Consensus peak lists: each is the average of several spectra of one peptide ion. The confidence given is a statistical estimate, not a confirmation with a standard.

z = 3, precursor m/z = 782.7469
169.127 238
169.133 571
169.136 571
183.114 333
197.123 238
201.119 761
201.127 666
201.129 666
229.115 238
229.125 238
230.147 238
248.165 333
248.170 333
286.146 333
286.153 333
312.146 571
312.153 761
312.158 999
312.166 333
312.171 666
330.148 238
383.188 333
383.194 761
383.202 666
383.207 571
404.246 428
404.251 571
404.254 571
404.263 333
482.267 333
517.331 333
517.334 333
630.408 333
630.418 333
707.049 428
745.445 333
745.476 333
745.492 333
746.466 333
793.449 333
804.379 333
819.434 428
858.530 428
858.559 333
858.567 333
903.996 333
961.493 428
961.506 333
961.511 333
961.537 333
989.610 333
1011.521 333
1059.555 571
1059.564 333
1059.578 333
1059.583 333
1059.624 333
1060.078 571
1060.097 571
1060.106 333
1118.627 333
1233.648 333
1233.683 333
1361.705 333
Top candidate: EVPVDAVFQKDEMIDIIGVTK [firm]
Mods: none | Calculated monoisotopic mass: 2345.2188 Da | Explained intensity: 28% | Backbone bonds with an ion: 11 of 20 | Residues whose order the peaks leave open: E1-V2, P3-V4, A6-K10, E12-M13, G18-V19, T20-K21
Peak assignments:
248.165  y2
404.251  y4
517.334  y5
630.418  y6
745.445  y7
858.530  y8
1118.627  y10
1233.648  y11
903.996  y16^2+
961.506  y17^2+
1059.564  y19^2+
229.115  b2
230.147  y2-H2O
201.127  a2
286.146  internal-VDA
312.158  internal-PVD
383.194  internal-PVDA
482.267  internal-PVDAV

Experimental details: The sample originates from Zea mays. Fragmented by CID.